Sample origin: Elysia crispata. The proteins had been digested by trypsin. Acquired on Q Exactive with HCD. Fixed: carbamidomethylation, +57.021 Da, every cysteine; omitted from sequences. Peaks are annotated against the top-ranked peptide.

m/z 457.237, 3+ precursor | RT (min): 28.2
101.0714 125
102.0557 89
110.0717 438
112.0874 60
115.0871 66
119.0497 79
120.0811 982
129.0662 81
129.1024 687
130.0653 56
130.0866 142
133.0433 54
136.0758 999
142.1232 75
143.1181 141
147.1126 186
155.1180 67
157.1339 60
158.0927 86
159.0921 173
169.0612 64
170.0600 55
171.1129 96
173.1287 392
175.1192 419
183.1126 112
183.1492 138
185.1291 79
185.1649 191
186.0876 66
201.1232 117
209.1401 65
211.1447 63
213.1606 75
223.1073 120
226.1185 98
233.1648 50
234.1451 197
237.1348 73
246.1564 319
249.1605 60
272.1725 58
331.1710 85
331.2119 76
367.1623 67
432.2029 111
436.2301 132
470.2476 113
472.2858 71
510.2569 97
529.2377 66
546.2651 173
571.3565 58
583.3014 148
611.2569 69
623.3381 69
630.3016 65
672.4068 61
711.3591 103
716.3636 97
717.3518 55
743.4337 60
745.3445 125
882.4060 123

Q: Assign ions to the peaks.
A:
120.0811 imm. F
110.0717 imm. H
175.1192 y(1)
246.1564 y(2)
546.2651 y(5)
583.3014 b(6)
436.2301 b(5)
711.3591 b(8)
716.3636 y(7)
158.0927 y(1)-NH3
237.1348 b(2)
529.2377 y(5)-NH3
209.1401 a(2)
112.0874 imm. R-NH3

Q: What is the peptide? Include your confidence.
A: HVGAAFAGLNADAR
Match confidence: very strong, 99%

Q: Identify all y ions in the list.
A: y1, y2, y5 and y7.

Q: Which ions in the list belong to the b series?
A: b2, b5, b6 and b8.

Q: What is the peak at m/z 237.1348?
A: m/z 237.1348 is b(2): the first 2 residues (HV), charge 1+.